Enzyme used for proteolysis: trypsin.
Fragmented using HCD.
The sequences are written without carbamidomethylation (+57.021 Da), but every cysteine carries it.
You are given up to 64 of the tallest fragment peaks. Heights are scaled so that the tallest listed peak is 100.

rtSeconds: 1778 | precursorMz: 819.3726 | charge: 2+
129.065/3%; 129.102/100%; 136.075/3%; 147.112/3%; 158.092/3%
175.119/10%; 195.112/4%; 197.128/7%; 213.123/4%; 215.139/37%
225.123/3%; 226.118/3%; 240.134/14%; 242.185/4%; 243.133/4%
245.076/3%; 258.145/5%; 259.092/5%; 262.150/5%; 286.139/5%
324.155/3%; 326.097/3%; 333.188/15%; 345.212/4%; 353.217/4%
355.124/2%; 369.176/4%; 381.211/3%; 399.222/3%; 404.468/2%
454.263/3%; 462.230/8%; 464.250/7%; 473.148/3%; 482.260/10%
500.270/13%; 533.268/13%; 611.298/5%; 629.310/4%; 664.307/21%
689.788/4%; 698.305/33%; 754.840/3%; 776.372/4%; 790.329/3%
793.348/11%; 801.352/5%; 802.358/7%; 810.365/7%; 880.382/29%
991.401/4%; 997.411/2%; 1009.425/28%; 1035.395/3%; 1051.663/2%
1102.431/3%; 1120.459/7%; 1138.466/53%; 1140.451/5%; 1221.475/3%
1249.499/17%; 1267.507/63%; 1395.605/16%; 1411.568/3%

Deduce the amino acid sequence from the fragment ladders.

The precursor is at m/z 819.3726, its charge is 2+, and its neutral mass is 1636.731 Da.

y series (read from the C-terminus; start 19.018, water plus a proton):
y1 175.119: +156.101 = R
y2 262.150: +87.031 = S
y3 333.188: +71.038 = A
y4 462.230: +129.042 = E
y5 533.268: +71.038 = A
y6 664.307: +131.039 = M
y7 793.348: +129.041 = E
y8 880.382: +87.034 = S
y9 1009.425: +129.043 = E
y10 1138.466: +129.041 = E
y11 1267.507: +129.041 = E
y12 1395.605: +128.098 = K
Final y -> MH+: 242.13 = possibly E + L/I, or K + N (order not shown)

b-ion series, N-terminus onward, starting at 1.007 (a proton):
b2 243.133: +242.126 = possibly E + L/I, or K + N (order not shown)
b4 500.270: +257.137 = possibly E + K, or R + T (order not shown)
b5 629.310: +129.040 = E

Together the steps give [242.126 Da]KEEESEMAEASR, with each open stretch written as its mass.

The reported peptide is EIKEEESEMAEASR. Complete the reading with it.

EI weighs 242.127, for the gap of 242.126.
Peptide mass: 1636.725 Da (calculated).

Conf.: 0.99
Peaks accounted for: y1-17 (158.09); y1 (175.12); a2 (215.14); b2-18 (225.12); internal-KE-18 (240.13); internal-IK (242.19); b2 (243.13); internal-KE (258.15); internal-EE (259.09); y2 (262.15); y3 (333.19); b3-18 (353.22); y4 (462.23); b4-18 (482.26); b4 (500.27); y5 (533.27); b5-18 (611.30); b5 (629.31); y6 (664.31); y12-17(2+) (689.79); y12(2+) (698.31); y13(2+) (754.84); y7 (793.35); prec-18(2+) (810.37); y8 (880.38); y9 (1009.43); y10-18 (1120.46); y10 (1138.47); y11-18 (1249.50); y11 (1267.51); y12 (1395.61)